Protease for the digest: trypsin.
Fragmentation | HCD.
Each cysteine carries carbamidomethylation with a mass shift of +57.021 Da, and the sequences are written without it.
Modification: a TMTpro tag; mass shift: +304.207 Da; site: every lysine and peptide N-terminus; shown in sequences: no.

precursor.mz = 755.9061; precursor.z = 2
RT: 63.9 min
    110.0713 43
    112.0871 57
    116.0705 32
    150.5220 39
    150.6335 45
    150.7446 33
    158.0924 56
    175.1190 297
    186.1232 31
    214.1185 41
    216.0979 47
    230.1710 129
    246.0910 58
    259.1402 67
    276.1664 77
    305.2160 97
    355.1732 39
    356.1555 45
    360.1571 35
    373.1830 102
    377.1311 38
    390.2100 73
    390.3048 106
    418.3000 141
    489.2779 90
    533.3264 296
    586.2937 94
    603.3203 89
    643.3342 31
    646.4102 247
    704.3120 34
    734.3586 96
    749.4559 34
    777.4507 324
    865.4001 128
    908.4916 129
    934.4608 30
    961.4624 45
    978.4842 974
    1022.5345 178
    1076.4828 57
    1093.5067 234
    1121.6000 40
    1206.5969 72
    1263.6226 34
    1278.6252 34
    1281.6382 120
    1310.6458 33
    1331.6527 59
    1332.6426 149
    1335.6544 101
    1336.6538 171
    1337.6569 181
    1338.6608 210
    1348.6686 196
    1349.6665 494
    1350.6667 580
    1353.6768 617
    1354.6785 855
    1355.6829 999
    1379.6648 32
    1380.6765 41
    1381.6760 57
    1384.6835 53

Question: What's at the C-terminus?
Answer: Arginine (R)

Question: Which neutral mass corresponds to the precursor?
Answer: It is 1509.798 Da, since (m/z − 1.00728) × 2 gives that value.

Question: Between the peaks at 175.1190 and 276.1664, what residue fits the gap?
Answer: That is a gap of 101.0474, so it matches threonine (T) (residue mass 101.0477).

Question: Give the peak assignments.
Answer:
* 175.1190 = y1
* 276.1664 = y2
* 390.2100 = y3
* 489.2779 = y4
* 603.3203 = y5
* 734.3586 = y6
* 865.4001 = y7
* 978.4842 = y8
* 1093.5067 = y9
* 418.3000 = b1
* 533.3264 = b2
* 646.4102 = b3
* 777.4507 = b4
* 908.4916 = b5
* 1022.5345 = b6
* 1121.6000 = b7
* 158.0924 = y1-NH3
* 259.1402 = y2-NH3
* 373.1830 = y3-NH3
* 586.2937 = y5-NH3
* 961.4624 = y8-NH3
* 1076.4828 = y9-NH3
* 390.3048 = a1
* 749.4559 = a4
* 360.1571 = internal DLM
* 377.1311 = internal MMN
* 112.0871 = R-NH3 immonium
* 305.2160 = tag ion

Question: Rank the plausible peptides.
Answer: LDLMMNVNTR, confident, 99%

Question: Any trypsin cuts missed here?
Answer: It has none.

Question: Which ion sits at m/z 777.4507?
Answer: m/z 777.4507 is labelled b4, which refers to the first 4 residues (LDLM), charge 1+.

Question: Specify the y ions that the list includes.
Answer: y1, y2, y3, y4, y5, y6, y7, y8 and y9.